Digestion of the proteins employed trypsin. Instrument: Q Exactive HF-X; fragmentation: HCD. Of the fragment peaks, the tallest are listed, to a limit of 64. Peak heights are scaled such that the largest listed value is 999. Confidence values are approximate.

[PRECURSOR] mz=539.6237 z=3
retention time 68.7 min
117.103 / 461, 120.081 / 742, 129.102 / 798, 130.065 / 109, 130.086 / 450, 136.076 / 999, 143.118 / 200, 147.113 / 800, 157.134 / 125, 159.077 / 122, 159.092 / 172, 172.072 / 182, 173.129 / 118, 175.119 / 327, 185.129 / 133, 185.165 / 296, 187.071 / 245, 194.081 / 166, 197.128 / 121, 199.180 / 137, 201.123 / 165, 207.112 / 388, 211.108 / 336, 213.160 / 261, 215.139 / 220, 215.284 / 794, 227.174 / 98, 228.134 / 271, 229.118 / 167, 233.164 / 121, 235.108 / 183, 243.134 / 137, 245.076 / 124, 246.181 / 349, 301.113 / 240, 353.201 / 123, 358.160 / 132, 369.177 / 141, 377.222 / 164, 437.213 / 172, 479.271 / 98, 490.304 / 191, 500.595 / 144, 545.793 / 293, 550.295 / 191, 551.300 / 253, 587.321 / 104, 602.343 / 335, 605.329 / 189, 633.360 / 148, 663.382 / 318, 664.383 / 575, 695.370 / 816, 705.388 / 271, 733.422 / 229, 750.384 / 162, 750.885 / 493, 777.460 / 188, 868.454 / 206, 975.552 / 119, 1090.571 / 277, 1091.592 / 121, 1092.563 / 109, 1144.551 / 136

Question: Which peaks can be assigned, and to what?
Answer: 147.113 = y1 +K; 246.181 = y2 +V; 377.222 = y3 +M; 490.304 = y4 +I; 605.329 = y5 +D; 733.422 = y6 +K; 975.552 = y8 +EL; 1090.571 = y9 +D; 545.793 = y9++; 602.343 = y10++ +I; 695.370 = y12++ +GE; 228.134 = b2 +VQ; 129.102 = y1-H2O; 130.086 = y1-NH3; 587.321 = y5-H2O; 479.271 = y8-H2O++; 750.384 = y13-H2O++; 750.885 = y13-NH3++; 211.108 = b2-NH3; 358.160 = EID internal

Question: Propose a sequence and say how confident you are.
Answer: {"VQGEIDELKDIMVK": "very strong, 99%"}

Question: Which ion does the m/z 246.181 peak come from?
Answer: Peak at m/z 246.181, assigned y2: the last 2 residues (VK), charge 1+.

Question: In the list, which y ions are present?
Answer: y1, y2, y3, y4, y5, y6, y8, y9, y10 and y12.

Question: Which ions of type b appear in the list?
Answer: b2.

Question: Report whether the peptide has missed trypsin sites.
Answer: 1, C-terminal to K9.